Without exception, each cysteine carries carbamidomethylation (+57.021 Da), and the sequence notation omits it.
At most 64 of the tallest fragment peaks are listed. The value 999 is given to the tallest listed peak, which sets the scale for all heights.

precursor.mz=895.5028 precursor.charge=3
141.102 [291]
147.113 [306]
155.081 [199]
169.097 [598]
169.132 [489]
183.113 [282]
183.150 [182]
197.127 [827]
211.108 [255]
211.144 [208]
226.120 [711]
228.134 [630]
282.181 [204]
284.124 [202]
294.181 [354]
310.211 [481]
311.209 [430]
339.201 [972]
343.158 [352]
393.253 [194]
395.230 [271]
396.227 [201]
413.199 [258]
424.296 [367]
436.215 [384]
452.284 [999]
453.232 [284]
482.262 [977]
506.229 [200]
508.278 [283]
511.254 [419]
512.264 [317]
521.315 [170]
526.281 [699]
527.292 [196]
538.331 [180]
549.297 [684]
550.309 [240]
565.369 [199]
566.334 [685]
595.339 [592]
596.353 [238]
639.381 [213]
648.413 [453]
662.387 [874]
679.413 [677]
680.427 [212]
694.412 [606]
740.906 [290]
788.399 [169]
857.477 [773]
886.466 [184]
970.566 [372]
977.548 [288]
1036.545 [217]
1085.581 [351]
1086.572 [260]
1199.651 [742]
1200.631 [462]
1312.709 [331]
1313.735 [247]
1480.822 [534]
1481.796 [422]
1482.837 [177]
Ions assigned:
- y1 +K, 147.113
- y2 +F, 294.181
- y3 +T, 395.230
- y4 +S, 482.262
- y5 +I, 595.339
- y6 +V, 694.412
- y7 +Y, 857.477
- y8 +L, 970.566
- y9 +D, 1085.581
- y10 +N, 1199.651
- y11 +L, 1312.709
- y13 +PA, 1480.822
- y13^2+, 740.906
- b2 +LN, 228.134
- b6, 566.334
- b7 +L, 679.413
- y6-NH3^2+, 339.201
- b2-NH3, 211.108
- b5-NH3, 436.215
- b6-NH3, 549.297
- b7-NH3, 662.387
- a6, 538.331
- int PA-CO, 141.102
- int PG, 155.081
- int PA, 169.097
- int PV-CO, 169.132
- int LP-CO, 183.150
- int PV, 197.127
- int LP, 211.144
- int PGA, 226.120
- int PAL, 282.181
- int DPA, 284.124
- int LPV, 310.211
- int LND, 343.158
- int PALN, 396.227
- int PGALL, 452.284
- int PALND, 511.254
Top hit: LNPGALLPVLTDPALNDLYVISTFK (99%)
Precursor error: +1.1 ppm | Protein: Thrombospondin-4 (THBS4, P35443) | Taxon: Homo sapiens

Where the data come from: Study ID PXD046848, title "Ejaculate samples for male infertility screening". Sample organism: Homo sapiens. The proteins were cleaved with trypsin. MS instrument: Q Exactive HF.